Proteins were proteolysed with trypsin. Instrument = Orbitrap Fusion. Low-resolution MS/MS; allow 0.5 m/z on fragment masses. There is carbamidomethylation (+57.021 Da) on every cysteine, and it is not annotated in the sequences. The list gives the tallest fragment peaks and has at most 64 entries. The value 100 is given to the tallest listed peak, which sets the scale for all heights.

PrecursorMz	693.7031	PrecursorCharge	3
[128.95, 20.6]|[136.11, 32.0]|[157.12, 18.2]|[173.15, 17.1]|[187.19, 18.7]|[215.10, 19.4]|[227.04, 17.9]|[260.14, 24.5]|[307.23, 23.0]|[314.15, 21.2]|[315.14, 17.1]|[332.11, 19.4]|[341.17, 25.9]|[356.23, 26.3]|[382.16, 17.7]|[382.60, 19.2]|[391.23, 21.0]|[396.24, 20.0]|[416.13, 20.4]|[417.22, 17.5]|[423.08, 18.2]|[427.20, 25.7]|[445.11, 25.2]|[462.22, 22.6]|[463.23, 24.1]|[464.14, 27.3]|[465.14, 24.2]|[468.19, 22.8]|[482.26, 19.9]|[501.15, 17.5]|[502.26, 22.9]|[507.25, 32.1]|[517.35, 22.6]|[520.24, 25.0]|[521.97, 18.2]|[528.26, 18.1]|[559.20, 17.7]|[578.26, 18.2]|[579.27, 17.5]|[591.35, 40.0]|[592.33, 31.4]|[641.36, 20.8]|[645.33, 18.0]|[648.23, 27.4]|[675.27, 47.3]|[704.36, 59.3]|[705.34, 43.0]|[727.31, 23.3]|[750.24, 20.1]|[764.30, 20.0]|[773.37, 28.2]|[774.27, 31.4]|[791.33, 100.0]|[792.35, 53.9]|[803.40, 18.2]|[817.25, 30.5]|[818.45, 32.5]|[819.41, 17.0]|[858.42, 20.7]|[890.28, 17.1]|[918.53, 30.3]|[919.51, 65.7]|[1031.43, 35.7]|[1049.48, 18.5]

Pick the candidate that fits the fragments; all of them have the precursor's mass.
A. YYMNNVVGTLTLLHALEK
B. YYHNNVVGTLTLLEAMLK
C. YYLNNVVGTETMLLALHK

Which one? B, YYHNNVVGTLTLLEAMLK.

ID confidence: very strong
Ion assignments: 791.33 (b6), 704.36 (y6), 792.35 (b6 isotope), 591.35 (y5), 1031.43 (y9), 136.11 (imm. Y), 774.27 (b6-NH3), 817.25 (y7), 918.53 (y8), 773.37 (b6-H2O), 464.14 (b3), 260.14 (y2), 462.22 (y4), 391.23 (y3), 396.24 (b6++), 578.26 (b4), 645.33 (y12++), 890.28 (b7)